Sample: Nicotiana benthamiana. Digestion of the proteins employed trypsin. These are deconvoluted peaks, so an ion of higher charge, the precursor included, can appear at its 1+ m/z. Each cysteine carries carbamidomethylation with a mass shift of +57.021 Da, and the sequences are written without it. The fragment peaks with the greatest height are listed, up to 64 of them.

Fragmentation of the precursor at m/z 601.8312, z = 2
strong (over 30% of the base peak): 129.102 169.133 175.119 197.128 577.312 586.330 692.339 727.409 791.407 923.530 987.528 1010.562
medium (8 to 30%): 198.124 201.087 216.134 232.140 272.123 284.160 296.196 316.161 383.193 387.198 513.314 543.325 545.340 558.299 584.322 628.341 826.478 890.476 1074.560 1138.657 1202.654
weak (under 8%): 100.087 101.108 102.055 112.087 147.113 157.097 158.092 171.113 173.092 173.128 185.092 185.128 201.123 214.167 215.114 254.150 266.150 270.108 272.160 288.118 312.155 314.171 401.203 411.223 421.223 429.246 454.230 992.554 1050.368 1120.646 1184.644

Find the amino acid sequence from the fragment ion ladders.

Neutral precursor mass: 1201.648 Da, from m/z 601.8312 at charge 2+.

Stepping through the y ions from the C-terminus, beginning from water plus a proton (19.018):
y1 175.119: +156.101 = R
y3 421.223: +246.104 = a mass that would fit M(+15.99) + V
y ion 577.312: +156.089 = a mass that would fit R, or G + V
y ion 692.339: +115.027 = D
y ion 791.407: +99.068 = V
y ion 890.476: +99.069 = V
y ion 987.528: +97.052 = P
y ion 1074.560: +87.032 = S
From the last y ion up to MH+: 128.10 = K

So far the sequence reads KSPVVD{156.089}{246.104}R, with masses in place of the unread parts.

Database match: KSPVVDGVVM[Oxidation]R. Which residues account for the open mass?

- GV: calculated 156.090, observed 156.089
- VM[Oxidation]: calculated 246.104, observed 246.104
The peptide's calculated mass is 1201.649 Da.

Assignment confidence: high
Ion assignments: [(175.119, "y1"), (421.223, "y3"), (577.312, "y5"), (692.339, "y6"), (791.407, "y7"), (890.476, "y8"), (987.528, "y9"), (1074.560, "y10"), (216.134, "b2"), (158.092, "y1-17"), (513.314, "y5-64"), (628.341, "y6-64"), (727.409, "y7-64"), (387.198, "y7-18(2+)"), (826.478, "y8-64"), (923.530, "y9-64"), (1010.562, "y10-64"), (198.124, "b2-18"), (101.108, "a1"), (1202.654, "p"), (266.150, "SPV-18 internal"), (272.123, "VDG internal"), (284.160, "SPV internal"), (296.196, "PVV internal"), (314.171, "VVD internal"), (411.223, "PVVD internal"), (112.087, "imm R-17")]